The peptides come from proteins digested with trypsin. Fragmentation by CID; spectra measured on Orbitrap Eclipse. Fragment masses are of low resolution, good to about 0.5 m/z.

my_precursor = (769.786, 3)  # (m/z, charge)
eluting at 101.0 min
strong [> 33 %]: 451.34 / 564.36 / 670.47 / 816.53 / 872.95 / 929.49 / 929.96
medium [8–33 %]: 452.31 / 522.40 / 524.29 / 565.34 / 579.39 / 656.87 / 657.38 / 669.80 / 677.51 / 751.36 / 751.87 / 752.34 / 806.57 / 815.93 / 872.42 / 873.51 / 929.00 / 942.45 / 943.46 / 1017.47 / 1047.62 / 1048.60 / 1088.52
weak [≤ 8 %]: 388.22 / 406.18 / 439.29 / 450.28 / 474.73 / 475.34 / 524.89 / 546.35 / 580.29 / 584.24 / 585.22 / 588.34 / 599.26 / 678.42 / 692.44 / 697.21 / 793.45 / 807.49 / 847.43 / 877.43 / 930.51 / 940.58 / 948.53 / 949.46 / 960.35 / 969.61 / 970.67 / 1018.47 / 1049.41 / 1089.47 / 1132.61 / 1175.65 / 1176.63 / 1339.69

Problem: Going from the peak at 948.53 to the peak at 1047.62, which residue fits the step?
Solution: The gap is 99.09, which matches valine (V), residue mass 99.07.

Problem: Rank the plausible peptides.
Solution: (+304.21)-TTSLVAAVQYYELLK(+304.21)
Estimated confidence: 99%

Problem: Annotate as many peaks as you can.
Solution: 451.34 = y1 +K(+304.21), 564.36 = y2 +L, 677.51 = y3 +L, 806.57 = y4 +E, 969.61 = y5 +Y, 1132.61 = y6 +Y, 406.18 = b1 +(+304.21)-T, 877.43 = b6, 948.53 = b7 +A, 474.73 = b7^2+, 1047.62 = b8 +V, 524.29 = b8^2+, 1175.65 = b9 +Q, 588.34 = b9^2+, 669.80 = b10^2+ +Y, 815.93 = b12^2+ +YE, 872.95 = b13^2+ +L, 929.49 = b14^2+ +L, 579.39 = b9-H2O^2+, 751.36 = y10^2+ or b11^2+, 452.31 = y1 iso1, 565.34 = y2 iso1, 678.42 = y3 iso1, 949.46 = b7 iso1, 970.67 = y5 iso1, 1176.63 = b9 iso1